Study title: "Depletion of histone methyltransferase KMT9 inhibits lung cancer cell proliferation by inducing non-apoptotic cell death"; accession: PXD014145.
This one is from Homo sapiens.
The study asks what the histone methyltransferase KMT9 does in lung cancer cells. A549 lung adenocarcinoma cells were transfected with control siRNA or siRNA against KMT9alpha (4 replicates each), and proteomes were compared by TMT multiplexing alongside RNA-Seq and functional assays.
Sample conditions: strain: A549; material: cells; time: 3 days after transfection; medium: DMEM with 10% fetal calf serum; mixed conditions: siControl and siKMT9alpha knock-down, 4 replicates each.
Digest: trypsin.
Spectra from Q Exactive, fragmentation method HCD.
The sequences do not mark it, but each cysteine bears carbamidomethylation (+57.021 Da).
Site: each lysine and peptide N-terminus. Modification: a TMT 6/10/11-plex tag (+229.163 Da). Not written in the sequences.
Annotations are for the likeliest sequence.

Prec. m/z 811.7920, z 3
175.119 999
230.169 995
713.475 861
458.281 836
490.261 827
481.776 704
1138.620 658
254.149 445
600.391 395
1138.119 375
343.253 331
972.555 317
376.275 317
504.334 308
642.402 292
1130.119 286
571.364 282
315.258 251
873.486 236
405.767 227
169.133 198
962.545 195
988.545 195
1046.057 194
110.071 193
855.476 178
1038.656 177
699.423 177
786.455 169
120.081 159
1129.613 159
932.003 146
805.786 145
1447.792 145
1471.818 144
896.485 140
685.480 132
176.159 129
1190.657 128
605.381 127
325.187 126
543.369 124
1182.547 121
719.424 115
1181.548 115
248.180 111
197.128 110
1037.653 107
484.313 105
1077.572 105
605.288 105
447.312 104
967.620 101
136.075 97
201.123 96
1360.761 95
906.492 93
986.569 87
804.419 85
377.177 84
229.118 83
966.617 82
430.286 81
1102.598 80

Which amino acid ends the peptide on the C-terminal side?
Residue: arginine (R).

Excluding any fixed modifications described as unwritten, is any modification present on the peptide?
No, there is none to report.

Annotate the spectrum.
175.119 [y1 +R], 377.177 [y3 +SD], 490.261 [y4 +L], 605.288 [y5 +D], 962.545 [y6 +K], 481.776 [y6^2+], 1077.572 [y7 +D], 1190.657 [y8 +L], 1360.761 [y10 +GI], 1447.792 [y11 +S], 896.485 [y15^2+], 932.003 [y16^2+ +A], 988.545 [y17^2+ +L], 1046.057 [y18^2+ +D], 343.253 [b1 +I], 458.281 [b2 +D], 571.364 [b3 +L], 642.402 [b4 +A], 699.423 [b5 +G], 786.455 [b6 +S], 873.486 [b7 +S], 986.569 [b8 +L], 1471.818 [b13], 972.555 [b15^2+ +KD], 1130.119 [b18^2+ +LSD], 855.476 [b7-H2O], 315.258 [a1], 430.286 [a2], 543.369 [a3], 805.786 [prec-H2O^3+], 201.123 [int(SL)], 229.118 [int(DL)], 230.169 [whole tag]

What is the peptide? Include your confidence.
1. IDLAGSSLSGILDKDLSDR (confident)

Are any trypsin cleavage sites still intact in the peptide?
The chain stayed uncut after K14, which makes 1.

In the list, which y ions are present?
y1, y3, y4, y5, y6, y7, y8, y10, y11, y15, y16, y17 and y18.

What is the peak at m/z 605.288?
mz=605.288; ion=y5; description=the last 5 residues (DLSDR), charge 1+

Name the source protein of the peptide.
SH3 domain-containing kinase-binding protein 1 (SH3KBP1, Q96B97), residues 439 to 457.